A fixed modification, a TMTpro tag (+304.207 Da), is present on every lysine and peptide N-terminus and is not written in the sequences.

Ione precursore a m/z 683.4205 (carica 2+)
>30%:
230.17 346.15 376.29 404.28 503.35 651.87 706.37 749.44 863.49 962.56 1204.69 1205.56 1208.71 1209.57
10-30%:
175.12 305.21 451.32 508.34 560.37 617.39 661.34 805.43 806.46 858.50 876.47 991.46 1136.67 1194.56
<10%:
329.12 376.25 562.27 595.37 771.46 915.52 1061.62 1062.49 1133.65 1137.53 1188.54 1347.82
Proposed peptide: VVGGPGSGK
Reliability: firm
PTMs: only the fixed ones; Precursor mass error: -0.6 ppm; Explained intensity: 52%; Bonds covered: 7 of 8; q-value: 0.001; From protein: Adenylate kinase isoenzyme 1 (Ak1, Q9R0Y5); Location: 13-21; Measured neutral mass: 1364.826 Da; Cleavage: one end was not made by the enzyme; Order not fixed by the main ion series: P5-G6
Assigned peaks: 451.32 (y1), 508.34 (y2), 595.37 (y3), 749.44 (y5), 806.46 (y6), 863.49 (y7), 962.56 (y8), 404.28 (b1), 503.35 (b2), 560.37 (b3), 617.39 (b4), 771.46 (b6), 858.50 (b7), 915.52 (b8), 376.29 (a1), 305.21 (whole tag)

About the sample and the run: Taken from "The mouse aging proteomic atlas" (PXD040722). The sample material stems from Mus musculus. The sample: strain: C57BL/6J; genotype: wild type; mixed in run: ages 6, 15, 24 and 30 months. Digestion: trypsin. Instrument of acquisition: Orbitrap Fusion Lumos.